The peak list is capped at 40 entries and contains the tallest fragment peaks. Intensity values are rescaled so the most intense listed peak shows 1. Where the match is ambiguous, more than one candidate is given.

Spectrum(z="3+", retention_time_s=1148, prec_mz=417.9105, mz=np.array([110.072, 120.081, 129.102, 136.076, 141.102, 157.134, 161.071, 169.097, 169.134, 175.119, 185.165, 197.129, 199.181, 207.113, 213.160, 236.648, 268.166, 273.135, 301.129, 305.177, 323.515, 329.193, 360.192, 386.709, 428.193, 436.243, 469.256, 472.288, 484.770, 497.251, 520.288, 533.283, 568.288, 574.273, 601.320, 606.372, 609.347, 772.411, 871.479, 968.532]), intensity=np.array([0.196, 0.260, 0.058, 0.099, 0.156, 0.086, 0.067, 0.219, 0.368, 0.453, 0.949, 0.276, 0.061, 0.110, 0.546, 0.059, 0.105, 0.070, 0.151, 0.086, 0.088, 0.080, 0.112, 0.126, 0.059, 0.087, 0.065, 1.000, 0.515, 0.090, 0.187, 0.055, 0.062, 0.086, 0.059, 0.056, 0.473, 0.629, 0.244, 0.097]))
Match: VLAPVYHPVTR (confidence 99%)
Theoretical neutral mass: 1250.7135 Da; Precursor mass error: -3.1 ppm; Bonds covered: 7 of 10; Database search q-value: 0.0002; Neutral mass: 1250.710 Da; Specificity: one end was not made by the enzyme; Order taken from the database: V1-L2, P8-T10
Ion assignments: 110.07 = Imm-H; 136.08 = Imm-Y; 141.10 = int AP-28; 169.10 = int AP; 169.13 = int PV-28; 175.12 = y1; 185.17 = a2; 197.13 = int PV; 213.16 = b2; 236.65 = y4^2+; 268.17 = int APV; 273.14 = int YH-28; 301.13 = int YH; 305.18 = y5^2+; 323.52 = y8^3+; 360.19 = int PVY; 386.71 = y6^2+; 436.24 = y7^2+; 472.29 = y4; 484.77 = y8^2+; 497.25 = int PVYH; 520.29 = y9^2+; 609.35 = y5; 772.41 = y6; 871.48 = y7; 968.53 = y8

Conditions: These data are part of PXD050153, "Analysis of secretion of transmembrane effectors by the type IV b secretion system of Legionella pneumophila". The sample analysed here came from Legionella pneumophila. Proteins were cut into peptides with trypsin. Spectra were recorded on Q Exactive using HCD fragmentation.